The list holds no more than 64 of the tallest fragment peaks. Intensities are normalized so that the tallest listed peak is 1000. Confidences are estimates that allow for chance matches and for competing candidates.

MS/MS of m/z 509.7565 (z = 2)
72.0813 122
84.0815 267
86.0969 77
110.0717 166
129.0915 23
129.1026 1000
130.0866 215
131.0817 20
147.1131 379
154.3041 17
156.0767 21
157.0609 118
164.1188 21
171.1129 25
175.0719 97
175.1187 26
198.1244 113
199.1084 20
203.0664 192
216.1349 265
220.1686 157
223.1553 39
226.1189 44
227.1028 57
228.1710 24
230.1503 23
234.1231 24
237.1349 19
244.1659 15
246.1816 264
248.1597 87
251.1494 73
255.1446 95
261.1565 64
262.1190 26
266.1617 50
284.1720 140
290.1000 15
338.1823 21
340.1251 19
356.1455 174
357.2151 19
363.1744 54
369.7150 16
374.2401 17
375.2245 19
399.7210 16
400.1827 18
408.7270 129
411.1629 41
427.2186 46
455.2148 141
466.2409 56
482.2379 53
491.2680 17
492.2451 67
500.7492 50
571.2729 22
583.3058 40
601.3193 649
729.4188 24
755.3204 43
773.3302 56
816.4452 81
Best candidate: SDSKPEEVK
Confidence: very high
Modified residues: none
Molecular formula: C42H71N11O18
Calculated mass: 1017.4979 Da
Share of listed intensity explained: 65%
Bonds covered: 7 of 8
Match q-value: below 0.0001
Assignments:
72.0813  imm. V
84.0815  imm. K-NH3
129.1026  y1-H2O+
130.0866  y1-NH3+
147.1131  y1+
175.0719  a2+
203.0664  b2+
228.1710  y2-H2O+
246.1816  y2+
290.1000  b3+
356.1455  PEE internal
357.2151  y3-H2O+
375.2245  y3+
399.7210  y7-H2O++
400.1827  b4-H2O+
408.7270  y7++
455.2148  PEEV internal
466.2409  y8++
500.7492  p-H2O++
583.3058  y5-H2O+
601.3193  y5+
729.4188  y6+
755.3204  b7-H2O+
773.3302  b7+
816.4452  y7+

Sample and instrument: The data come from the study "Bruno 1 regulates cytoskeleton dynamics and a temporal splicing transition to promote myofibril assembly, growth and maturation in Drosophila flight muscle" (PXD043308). Derived from Drosophila melanogaster. The digestion used trypsin. MS instrument: Q Exactive HF | fragmentation: HCD.